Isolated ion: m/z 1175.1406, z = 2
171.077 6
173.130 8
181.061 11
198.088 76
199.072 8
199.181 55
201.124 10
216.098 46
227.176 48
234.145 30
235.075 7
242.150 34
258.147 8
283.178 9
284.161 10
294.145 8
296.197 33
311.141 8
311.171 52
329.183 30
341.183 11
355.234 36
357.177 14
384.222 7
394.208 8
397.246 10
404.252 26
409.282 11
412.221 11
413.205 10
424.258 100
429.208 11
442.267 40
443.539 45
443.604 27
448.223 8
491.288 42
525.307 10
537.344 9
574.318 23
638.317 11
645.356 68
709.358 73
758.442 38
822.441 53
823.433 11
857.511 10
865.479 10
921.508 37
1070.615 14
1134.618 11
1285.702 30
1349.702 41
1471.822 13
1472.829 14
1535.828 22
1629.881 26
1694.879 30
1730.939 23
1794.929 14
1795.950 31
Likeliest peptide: LIQSITGTSVSQNVVIAM[Oxidation]SGISK 0.99
Formula: C100H177N27O35S
Precursor error: +1.9 ppm
Matched intensity: 75%
Fragment ions:
  173.130 internal-SI-CO
  198.088 internal-QS-H2O
  199.181 a2
  201.124 internal-SI
  216.098 internal-QS
  227.176 b2
  234.145 y2
  235.075 internal-M[Oxidation]S
  242.150 internal-IQ
  258.147 internal-SGI
  311.171 internal-IQS-H2O
  329.183 internal-IQS
  355.234 b3
  404.252 y4
  424.258 b4-H2O
  429.208 internal-VSQN
  442.267 b4
  491.288 y5
  537.344 b5-H2O
  574.318 y6-CH4SO
  638.317 y6
  645.356 y7-CH4SO
  709.358 y7
  758.442 y8-CH4SO
  822.441 y8
  857.511 y9-CH4SO
  921.508 y9
  1070.615 y11-CH4SO
  1134.618 y11
  1349.702 y13
  1471.822 y15-CH4SO
  1472.829 y15-CH4SO M+1
  1535.828 y15
  1629.881 y17-CH4SO
  1730.939 y18-CH4SO
  1794.929 y18

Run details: Sample organism: Homo sapiens. Conditions of this sample: strain: Flp-In T-REx HEK293; material: cell lysate; genotype: stable expression of EGFP-CALCOCO1; treatment: bait: EGFP-CALCOCO1; extract: GFP immunoprecipitate. Digested with trypsin. Mass spectrometer: Q Exactive. Fragmentation method: HCD.